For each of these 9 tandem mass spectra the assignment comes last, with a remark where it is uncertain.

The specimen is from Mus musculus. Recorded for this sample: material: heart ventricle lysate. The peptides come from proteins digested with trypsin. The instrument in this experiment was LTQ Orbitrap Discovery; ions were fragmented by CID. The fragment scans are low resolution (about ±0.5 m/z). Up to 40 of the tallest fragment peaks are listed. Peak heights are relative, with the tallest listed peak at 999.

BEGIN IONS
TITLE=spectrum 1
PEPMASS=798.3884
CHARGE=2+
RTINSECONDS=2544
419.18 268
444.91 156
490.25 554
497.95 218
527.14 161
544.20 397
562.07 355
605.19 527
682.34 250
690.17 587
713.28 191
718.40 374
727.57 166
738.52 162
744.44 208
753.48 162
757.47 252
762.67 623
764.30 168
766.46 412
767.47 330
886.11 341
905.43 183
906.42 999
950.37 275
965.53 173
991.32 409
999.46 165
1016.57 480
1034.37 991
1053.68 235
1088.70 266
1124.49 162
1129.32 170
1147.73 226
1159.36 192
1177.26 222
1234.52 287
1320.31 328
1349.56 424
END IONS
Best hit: M[Oxidation]VDSLQTSLDAE[Methyl]TR
Confidence: 0.90
Precursor error: +7.1 ppm
Peak labels: 419.18 = y3, 490.25 = y4, 544.20 = b5-H2O, 562.07 = b5, 605.19 = y5, 690.17 = b6, 718.40 = y6, 906.42 = y8, 991.32 = b9, 1034.37 = y9, 1147.73 = y10, 1159.36 = b11-H2O, 1177.26 = b11, 1234.52 = y11, 1320.31 = b12, 1349.56 = y12

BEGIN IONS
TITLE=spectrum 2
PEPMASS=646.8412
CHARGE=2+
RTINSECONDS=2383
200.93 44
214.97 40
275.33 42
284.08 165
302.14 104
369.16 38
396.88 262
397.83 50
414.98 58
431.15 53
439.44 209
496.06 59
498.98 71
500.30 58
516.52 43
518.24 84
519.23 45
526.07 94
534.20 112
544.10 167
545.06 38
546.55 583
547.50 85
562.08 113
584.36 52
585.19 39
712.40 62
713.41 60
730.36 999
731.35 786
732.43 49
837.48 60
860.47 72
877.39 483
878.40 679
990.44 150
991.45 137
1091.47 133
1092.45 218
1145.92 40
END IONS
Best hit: SITLFPDEN[Deamidated]KK
Confidence: 0.75
Next best: SITLFPDENKK picked at isotope +1 (prob. 0.10); none of these (prob. 0.15)
Peak labels, taking the likeliest candidate: 275.33 = y2, 284.08 = b3-H2O, 302.14 = b3, 519.23 = y4, 534.20 = a5, 546.55 = y9^2+, 731.35 = y6, 732.43 = y6 iso1, 860.47 = y7-H2O, 878.40 = y7, 990.44 = a9, 991.45 = y8, 1092.45 = y9

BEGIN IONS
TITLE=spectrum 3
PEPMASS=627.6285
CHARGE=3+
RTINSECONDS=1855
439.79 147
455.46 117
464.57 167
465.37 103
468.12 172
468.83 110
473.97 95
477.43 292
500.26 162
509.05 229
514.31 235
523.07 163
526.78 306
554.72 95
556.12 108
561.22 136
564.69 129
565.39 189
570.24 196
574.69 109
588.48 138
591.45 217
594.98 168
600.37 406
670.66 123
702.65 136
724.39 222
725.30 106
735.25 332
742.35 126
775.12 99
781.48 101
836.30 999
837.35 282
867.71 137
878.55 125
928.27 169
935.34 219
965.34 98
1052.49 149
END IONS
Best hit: QN[Deamidated]KAEGLGM[Oxidation]VTEEGSGEK
Confidence: 0.45
Next best: Q[Deamidated]NKAEGLGM[Oxidation]VTEEGSGEK (prob. 0.35); none of these (prob. 0.20)
Peak labels, taking the likeliest candidate: 468.12 = y9^2+, 473.97 = b9^2+, 514.31 = b10-H2O^2+, 523.07 = b10^2+, 570.24 = y11^2+, 702.65 = b13^2+, 724.39 = b7-H2O, 725.30 = b7-H2O iso1, 735.25 = y7, 742.35 = b7, 775.12 = b15^2+, 836.30 = y8, 837.35 = y8 iso1, 935.34 = y9

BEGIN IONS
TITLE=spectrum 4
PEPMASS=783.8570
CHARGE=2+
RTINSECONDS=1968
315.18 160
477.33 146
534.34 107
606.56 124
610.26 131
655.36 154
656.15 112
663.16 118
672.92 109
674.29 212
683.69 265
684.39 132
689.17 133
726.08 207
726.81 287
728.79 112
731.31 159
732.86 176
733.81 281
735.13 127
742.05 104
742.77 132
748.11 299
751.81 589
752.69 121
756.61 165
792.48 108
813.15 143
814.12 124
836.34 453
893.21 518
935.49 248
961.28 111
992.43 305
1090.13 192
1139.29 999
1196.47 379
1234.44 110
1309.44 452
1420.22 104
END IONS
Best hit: not identified

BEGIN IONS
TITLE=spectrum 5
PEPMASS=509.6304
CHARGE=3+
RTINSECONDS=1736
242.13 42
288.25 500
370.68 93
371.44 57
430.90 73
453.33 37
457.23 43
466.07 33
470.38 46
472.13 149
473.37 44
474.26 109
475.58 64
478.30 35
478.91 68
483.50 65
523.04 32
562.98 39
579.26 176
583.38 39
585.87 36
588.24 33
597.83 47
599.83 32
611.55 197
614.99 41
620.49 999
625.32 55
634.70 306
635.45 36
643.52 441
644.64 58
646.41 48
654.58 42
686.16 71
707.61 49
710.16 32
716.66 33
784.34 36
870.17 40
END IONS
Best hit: LKQLAAE[Carbamidomethyl]QGKDIR
Confidence: 0.55
Next best: LKQLAAEQGK[Carbamidomethyl]DIR (prob. 0.10); LKQLAAEQGKD[Carbamidomethyl]IR (prob. 0.05); none of these (prob. 0.30)
Peak labels, taking the likeliest candidate: 288.25 = y2, 470.38 = b8^2+, 472.13 = y12^3+, 483.50 = b4, 523.04 = y9^2+, 562.98 = b10^2+, 579.26 = y10^2+, 588.24 = y5, 611.55 = b11-H2O^2+, 620.49 = b11^2+, 625.32 = b6, 643.52 = y11^2+, 707.61 = y12^2+

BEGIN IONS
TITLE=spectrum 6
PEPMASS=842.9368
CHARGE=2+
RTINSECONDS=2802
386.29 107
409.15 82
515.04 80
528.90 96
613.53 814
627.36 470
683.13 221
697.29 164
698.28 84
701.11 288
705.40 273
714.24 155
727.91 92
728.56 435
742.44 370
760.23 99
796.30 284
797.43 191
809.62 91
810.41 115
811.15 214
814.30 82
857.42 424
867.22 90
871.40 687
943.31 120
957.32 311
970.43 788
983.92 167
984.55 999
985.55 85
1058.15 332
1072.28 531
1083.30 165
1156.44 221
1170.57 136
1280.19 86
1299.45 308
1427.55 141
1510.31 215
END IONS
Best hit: WAQESVIEDPE[Methyl]LVR
Confidence: 0.55
Next best: WAQESVIE[Methyl]DPELVR (prob. 0.25); WAQESVIED[Methyl]PELVR (prob. 0.10); none of these (prob. 0.10)
Peak labels, taking the likeliest candidate: 515.04 = b4, 627.36 = y5, 683.13 = b6-H2O, 701.11 = b6, 705.40 = y12-H2O^2+, 714.24 = y12^2+, 742.44 = y6, 796.30 = b7-H2O, 814.30 = b7, 871.40 = y7, 943.31 = b8, 984.55 = y8, 985.55 = y8 iso1, 1058.15 = b9, 1083.30 = y9, 1170.57 = y10, 1299.45 = y11, 1427.55 = y12

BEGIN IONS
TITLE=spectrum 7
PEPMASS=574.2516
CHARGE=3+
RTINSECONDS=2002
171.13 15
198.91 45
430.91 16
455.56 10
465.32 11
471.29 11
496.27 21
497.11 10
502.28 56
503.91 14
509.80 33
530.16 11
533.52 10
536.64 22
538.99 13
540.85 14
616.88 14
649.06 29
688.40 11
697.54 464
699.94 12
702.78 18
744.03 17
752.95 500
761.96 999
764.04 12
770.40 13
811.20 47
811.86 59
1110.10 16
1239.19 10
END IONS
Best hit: VVEPDM[Dioxidation]SAGFC[Carbamidomethyl]PDHK
Confidence: 0.85
Next best: none of these (prob. 0.15)
Precursor error: +5.6 ppm
Peak labels: 198.91 = b2, 496.27 = y4, 502.28 = y13-H2O^3+, 509.80 = y9^2+, 649.06 = y11^2+, 697.54 = y12^2+, 752.95 = y13-H2O^2+, 761.96 = y13^2+, 811.20 = y14^2+

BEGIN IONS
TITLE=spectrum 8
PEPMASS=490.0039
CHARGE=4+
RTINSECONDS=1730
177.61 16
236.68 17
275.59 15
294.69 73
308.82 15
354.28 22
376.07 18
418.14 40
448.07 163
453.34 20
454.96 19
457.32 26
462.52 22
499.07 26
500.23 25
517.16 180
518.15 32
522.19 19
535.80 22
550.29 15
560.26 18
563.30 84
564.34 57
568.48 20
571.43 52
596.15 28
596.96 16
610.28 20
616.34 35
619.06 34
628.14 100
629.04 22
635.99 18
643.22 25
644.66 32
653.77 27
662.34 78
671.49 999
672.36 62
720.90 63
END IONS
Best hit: KAAM[Oxidation]VVSEEDH[Carbamidomethyl]LKAEAR
Confidence: 0.45
Next best: KAAM[Oxidation]VVSEED[Carbamidomethyl]HLKAEAR (prob. 0.10); KAAM[Oxidation]VVSEE[Carbamidomethyl]DHLKAEAR (prob. 0.05); KAAM[Oxidation]VVSEEDHLKAE[Carbamidomethyl]AR (prob. 0.05); none of these (prob. 0.35)
Peak labels, taking the likeliest candidate: 418.14 = b4, 448.07 = y11^3+, 517.16 = b5, 518.15 = b5 iso1, 563.30 = y9^2+, 616.34 = b6, 628.14 = y10^2+, 671.49 = y11^2+, 720.90 = y12^2+

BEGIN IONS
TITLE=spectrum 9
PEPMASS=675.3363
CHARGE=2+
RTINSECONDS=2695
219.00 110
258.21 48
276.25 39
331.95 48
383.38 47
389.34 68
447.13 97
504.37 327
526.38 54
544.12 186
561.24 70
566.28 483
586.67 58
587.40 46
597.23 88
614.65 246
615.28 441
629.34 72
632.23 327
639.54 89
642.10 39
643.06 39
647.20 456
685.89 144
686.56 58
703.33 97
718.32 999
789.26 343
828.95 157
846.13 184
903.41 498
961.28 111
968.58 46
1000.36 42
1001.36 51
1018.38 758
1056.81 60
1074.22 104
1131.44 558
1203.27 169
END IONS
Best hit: AFLDNAAE[Methyl]DLEK
Confidence: 0.90
Precursor error: +5.2 ppm
Peak labels: 219.00 = b2, 258.21 = y2-H2O, 276.25 = y2, 331.95 = b3, 389.34 = y3, 447.13 = b4, 504.37 = y4, 544.12 = b5-NH3, 561.24 = b5, 566.28 = y10^2+, 615.28 = b6-NH3, 629.34 = y5-H2O, 632.23 = b6, 639.54 = y11^2+, 647.20 = y5, 703.33 = b7, 718.32 = y6, 789.26 = y7, 846.13 = b8, 903.41 = y8, 961.28 = b9, 1000.36 = y9-H2O, 1001.36 = y9-NH3, 1018.38 = y9, 1074.22 = b10, 1131.44 = y10, 1203.27 = b11